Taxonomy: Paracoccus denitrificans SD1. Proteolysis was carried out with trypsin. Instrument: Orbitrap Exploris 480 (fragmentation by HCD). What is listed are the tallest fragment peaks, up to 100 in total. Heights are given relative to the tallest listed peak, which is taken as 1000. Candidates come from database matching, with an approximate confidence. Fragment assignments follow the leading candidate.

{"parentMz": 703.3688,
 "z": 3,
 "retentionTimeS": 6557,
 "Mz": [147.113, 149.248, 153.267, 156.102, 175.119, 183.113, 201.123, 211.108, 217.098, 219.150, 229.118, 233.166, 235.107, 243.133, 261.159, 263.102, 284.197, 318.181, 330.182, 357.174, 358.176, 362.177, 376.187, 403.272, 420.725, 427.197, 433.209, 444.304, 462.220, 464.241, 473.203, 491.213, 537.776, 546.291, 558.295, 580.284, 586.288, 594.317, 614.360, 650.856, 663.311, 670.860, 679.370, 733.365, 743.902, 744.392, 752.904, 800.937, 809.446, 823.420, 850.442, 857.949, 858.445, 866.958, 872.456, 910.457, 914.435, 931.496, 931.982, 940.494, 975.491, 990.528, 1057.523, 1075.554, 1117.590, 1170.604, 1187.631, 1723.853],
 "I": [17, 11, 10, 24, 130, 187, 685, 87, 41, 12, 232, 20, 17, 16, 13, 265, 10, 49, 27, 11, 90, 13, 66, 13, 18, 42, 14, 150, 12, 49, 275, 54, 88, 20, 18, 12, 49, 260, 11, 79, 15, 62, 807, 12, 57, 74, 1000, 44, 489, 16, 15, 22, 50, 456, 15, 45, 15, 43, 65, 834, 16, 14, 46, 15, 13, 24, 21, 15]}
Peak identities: 175.119 y1+, 444.304 y3+, 420.725 y7++, 464.241 y8++, 537.776 y9++, 1187.631 y10+, 594.317 y10++, 650.856 y11++, 679.370 y12++, 752.904 y13++, 809.446 y14++, 866.958 y15++, 940.494 y16++, 229.118 b2+, 376.187 b3+, 491.213 b4+, 823.420 y7-NH3+, 910.457 y8-NH3+, 1057.523 y9-NH3+, 1170.604 y10-NH3+, 670.860 y12-NH3++, 743.902 y13-H2O++, 744.392 y13-NH3++, 800.937 y14-NH3++, 857.949 y15-H2O++, 858.445 y15-NH3++, 931.496 y16-H2O++, 931.982 y16-NH3++, 211.108 b2-H2O+, 358.176 b3-H2O+, 473.203 b4-H2O+, 586.288 b5-H2O+, 201.123 a2+, 217.098 int(FS-H2O), 233.166 int(LF-CO), 235.107 int(FS), 261.159 int(LF), 263.102 int(FD), 284.197 int(GIL), 318.181 int(LFG), 433.209 int(DLFG)
Putative peptide: EVFDLFGILFSGHSDLRR (prob. 0.99)
Share of listed intensity explained: 92%
Bond coverage: 12 of 17
Measured neutral mass: 2107.085 Da
Order not shown by the fragments: E1-V2, G12-D15, L16-R17